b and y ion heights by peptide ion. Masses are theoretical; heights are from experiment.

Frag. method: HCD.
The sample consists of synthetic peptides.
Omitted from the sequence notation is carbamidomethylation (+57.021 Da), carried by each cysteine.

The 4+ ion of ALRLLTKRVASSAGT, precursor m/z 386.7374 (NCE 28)
120.066 57 y1
171.118 7 b3(2+)
177.087 9 y2
185.128 7 b2
227.660 5 b4(2+)
284.202 4 b5(2+)
318.219 3 b8(3+)
334.726 4 b6(2+)
341.230 27 b3
403.931 3 b11(3+)
432.942 13 b12(3+)
454.314 40 b4
456.621 5 b13(3+)
475.628 4 b14(3+)
476.824 5 b8(2+)
526.359 5 b9(2+)
561.877 14 b10(2+)
567.398 19 b5
605.393 11 b11(2+)
648.909 100 b12(2+)
684.428 10 b13(2+)

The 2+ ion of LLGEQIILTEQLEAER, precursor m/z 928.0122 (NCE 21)
175.119 14 y1
227.175 12 b2
284.197 3 b3
304.162 12 y2
375.199 30 y3
413.239 17 b4
504.241 28 y4
541.298 43 b5
601.325 1 y10(2+)
617.325 16 y5
654.382 86 b6
657.867 1 y11(2+)
721.896 6 y12(2+)
745.384 25 y6
767.466 76 b7
786.417 2 y13(2+)
814.928 16 y14(2+)
871.470 6 y15(2+)
874.427 43 y7
880.550 42 b8
975.474 91 y8
981.598 13 b9
1088.558 100 y9
1110.641 6 b10
1201.642 82 y10
1238.699 7 b11
1314.726 24 y11
1351.783 8 b12
1442.785 15 y12
1480.826 8 b13
1551.863 3 b14
1571.828 1 y13
1628.849 8 y14
1680.905 3 b15

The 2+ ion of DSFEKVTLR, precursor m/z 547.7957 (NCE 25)
175.119 16 y1
203.066 9 b2
288.203 5 y2
308.711 5 y5(2+)
350.135 11 b3
373.232 7 y6(2+)
389.251 28 y3
446.766 69 y7(2+)
479.177 16 b4
488.319 52 y4
490.282 100 y8(2+)
607.272 3 b5
616.414 54 y5
706.341 11 b6
745.457 43 y6
807.388 2 b7
892.525 13 y7
920.472 3 b8

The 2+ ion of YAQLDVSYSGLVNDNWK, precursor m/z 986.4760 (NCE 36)
147.113 13 y1
235.108 63 b2
333.192 47 y2
363.166 100 b3
447.235 55 y3
476.250 10 b4
562.262 38 y4
591.277 12 b5
676.305 66 y5
690.346 4 b6
775.373 32 y6
777.378 5 b7
945.479 22 y8
1032.511 35 y9
1195.574 11 y10
1282.606 25 y11
1381.675 11 y12
1496.702 9 y13

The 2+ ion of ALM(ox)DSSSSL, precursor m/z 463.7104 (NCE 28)
132.102 100 y1
185.128 14 b2
219.134 59 y2
306.166 5 y3
332.164 9 b3
447.191 12 b4
534.223 24 b5
621.255 8 b6
742.292 4 y7

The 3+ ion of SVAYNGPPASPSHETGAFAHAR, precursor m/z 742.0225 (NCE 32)
175.119 6 y1
187.108 35 b2
246.156 2 y2
258.145 33 b3
383.215 2 y3
421.208 1 b4
454.252 2 y4
548.768 8 y10(2+)
592.284 6 y11(2+)
601.320 2 y5
640.810 21 y12(2+)
672.358 2 y6
684.326 17 y13(2+)
719.845 6 y14(2+)
729.379 7 y7
768.371 41 y15(2+)
816.898 100 y16(2+)
830.427 14 y8
845.408 78 y17(2+)
902.430 35 y18(2+)
959.469 10 y9
983.961 15 y19(2+)
1019.480 15 y20(2+)
1096.528 5 y10
1183.560 2 y11
1280.613 27 y12
1367.645 6 y13
1438.682 5 y14
1535.735 7 y15